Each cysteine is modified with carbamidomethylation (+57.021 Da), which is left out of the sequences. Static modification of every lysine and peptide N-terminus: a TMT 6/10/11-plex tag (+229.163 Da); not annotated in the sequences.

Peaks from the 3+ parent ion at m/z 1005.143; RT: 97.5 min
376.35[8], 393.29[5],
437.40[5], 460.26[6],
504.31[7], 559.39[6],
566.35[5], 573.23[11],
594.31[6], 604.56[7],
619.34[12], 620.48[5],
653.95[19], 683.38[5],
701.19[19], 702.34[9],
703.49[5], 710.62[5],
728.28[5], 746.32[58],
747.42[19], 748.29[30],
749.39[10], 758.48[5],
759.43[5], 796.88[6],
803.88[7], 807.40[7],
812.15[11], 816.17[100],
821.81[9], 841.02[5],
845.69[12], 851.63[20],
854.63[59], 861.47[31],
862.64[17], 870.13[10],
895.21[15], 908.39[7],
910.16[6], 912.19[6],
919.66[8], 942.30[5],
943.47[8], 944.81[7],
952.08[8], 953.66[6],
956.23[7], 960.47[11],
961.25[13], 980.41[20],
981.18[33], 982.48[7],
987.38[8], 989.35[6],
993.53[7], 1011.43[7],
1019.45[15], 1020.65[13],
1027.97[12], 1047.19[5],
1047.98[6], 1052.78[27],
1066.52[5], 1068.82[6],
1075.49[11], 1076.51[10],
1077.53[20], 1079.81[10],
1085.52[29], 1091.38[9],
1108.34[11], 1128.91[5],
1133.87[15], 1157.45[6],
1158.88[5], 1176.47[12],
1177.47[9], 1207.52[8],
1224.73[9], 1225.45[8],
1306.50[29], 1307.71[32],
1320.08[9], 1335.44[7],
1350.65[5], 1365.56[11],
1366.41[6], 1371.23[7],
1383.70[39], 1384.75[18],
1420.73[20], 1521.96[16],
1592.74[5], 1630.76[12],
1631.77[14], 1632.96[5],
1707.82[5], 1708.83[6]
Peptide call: YPS(ph)PPMGSVSAPNLPTAEDNLEYVR
Confidence: medium
Close rivals: Y(ph)PSPPMGSVSAPNLPTAEDNLEYVR - very low; YPSPPMGS(ph)VSAPNLPTAEDNLEYVR - very low
The site of the modification is ambiguous.
Protein match: Crk-like protein (CRKL, P46109); Position in protein: 105-129
Peak annotations under the best match: {"393.29": "b1", "437.40": "y3", "559.39": "b3-H3PO4", "566.35": "y4", "653.95": "y11(2+)", "710.62": "y12(2+)", "816.17": "y14(2+)", "845.69": "b14-H2O(2+)", "851.63": "y15(2+) or b5", "854.63": "b14(2+)", "895.21": "y16(2+)", "908.39": "y7", "953.66": "b16(2+)", "982.48": "b6", "1019.45": "y8-H2O", "1108.34": "y9 or b8-H2O", "1207.52": "b9-H2O", "1224.73": "b21(2+)", "1225.45": "b9", "1306.50": "y11", "1365.56": "b11-H2O", "1366.41": "b11-H2O+i", "1383.70": "b11", "1384.75": "b11+i", "1630.76": "y14", "1631.77": "y14+i", "1707.82": "b14", "1708.83": "b14+i"}

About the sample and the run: Source organism: Homo sapiens. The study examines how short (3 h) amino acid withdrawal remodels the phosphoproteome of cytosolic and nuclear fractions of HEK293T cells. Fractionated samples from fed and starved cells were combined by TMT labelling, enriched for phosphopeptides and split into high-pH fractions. Sample details: strain: HEK293T; material: cells; extract: phosphopeptide enrichment (Fe-NTA); fraction: 5. Digestion was done with trypsin. Tandem mass spectra were obtained on Orbitrap Fusion Lumos by means of CID fragmentation. The fragment scans are low resolution (about ±0.5 m/z).